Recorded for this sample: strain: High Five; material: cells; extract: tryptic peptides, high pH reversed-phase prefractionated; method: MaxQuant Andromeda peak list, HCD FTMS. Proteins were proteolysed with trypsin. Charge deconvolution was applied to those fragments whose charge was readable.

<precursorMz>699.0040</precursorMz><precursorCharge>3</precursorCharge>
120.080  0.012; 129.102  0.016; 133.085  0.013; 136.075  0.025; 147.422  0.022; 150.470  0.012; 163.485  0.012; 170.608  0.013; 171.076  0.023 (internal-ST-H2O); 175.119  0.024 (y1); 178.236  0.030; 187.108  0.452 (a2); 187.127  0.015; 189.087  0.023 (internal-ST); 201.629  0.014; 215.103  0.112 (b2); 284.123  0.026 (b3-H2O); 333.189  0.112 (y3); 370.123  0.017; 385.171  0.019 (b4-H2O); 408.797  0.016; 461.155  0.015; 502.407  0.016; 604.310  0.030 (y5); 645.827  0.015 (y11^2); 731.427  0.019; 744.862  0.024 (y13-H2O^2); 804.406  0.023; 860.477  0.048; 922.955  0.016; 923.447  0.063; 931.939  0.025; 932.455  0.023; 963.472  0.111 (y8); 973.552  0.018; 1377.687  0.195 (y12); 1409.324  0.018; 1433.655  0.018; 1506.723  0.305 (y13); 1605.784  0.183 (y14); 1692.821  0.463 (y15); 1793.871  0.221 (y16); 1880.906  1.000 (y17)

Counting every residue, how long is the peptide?
19 residues.

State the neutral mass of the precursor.
2093.990 Da, calculated as (m/z − 1.00728) × 3.

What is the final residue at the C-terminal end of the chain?
Arginine, symbol R.

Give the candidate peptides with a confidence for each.
1. DVSTSVESLVDMLDRDSAR: 99%

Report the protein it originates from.
Protein ELYS isoform X1 (LOC113497343, A0A7E5VWF4, Trichoplusia ni), residues 1037 to 1055.